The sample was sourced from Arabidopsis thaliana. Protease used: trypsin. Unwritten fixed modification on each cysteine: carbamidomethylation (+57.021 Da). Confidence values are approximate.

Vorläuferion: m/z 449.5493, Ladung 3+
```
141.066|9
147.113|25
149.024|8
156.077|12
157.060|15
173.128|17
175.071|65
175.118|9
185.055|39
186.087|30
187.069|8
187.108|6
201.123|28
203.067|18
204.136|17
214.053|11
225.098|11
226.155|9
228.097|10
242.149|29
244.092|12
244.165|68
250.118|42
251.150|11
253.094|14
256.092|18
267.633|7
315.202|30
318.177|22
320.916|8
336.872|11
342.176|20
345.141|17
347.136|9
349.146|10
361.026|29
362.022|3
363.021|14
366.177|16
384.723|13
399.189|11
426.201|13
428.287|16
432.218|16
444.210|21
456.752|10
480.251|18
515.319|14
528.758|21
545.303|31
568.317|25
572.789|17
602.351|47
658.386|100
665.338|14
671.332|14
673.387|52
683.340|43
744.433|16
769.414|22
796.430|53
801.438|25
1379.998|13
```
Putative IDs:
  DSANYLDHINGK: 99%
Formula: C57H87N17O21 | Precursor mass error: -0.1 ppm | Backbone bonds with an ion: 8 of 11 | Order taken from the database: D1-S2, A3-N4, H8-I9
Fragment assignments: 147.113: y1, 175.071: a2, 185.055: b2-H2O, 187.108: y2-NH3, 203.067: b2, 204.136: y2, 256.092: b3-H2O, 318.177: y3, 342.176: y6^2+, 366.177: LDH internal, 480.251: y8^2+, 528.758: y9-NH3^2+, 568.317: y5, 572.789: y10^2+, 665.338: y6-H2O, 683.340: y6, 796.430: y7
Probable second peptide in the scan: VTGGEVGAASSLAPK [z=3] - 201.123: b2, 244.165: y2, 315.202: y3, 428.287: y4, 444.210: b5, 515.319: y5, 602.351: y6, 671.332: b8, 673.387: y7